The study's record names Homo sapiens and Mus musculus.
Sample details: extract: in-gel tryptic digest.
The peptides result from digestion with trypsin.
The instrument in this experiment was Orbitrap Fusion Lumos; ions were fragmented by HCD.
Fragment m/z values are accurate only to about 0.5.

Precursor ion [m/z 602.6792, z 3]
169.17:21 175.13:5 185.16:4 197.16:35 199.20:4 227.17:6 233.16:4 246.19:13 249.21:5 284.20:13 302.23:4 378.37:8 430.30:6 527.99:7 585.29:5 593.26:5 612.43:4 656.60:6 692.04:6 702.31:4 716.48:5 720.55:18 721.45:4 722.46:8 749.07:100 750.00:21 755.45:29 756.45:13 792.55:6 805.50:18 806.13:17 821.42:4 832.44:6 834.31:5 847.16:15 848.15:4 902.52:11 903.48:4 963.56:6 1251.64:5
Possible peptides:
1) [+26.0157]-LGIGGAQELSLRPLEAR | moderate, 75%
Peak labels:
* 175.13 = y1
* 246.19 = y2
* 585.29 = y5
* 527.99 = y9^2+
* 656.60 = y11^2+
* 692.04 = y12^2+
* 720.55 = y13^2+
* 749.07 = y14^2+
* 805.50 = y15^2+
* 834.31 = y16^2+
* 197.16 = b2
* 716.48 = b14^2+
* 169.17 = a2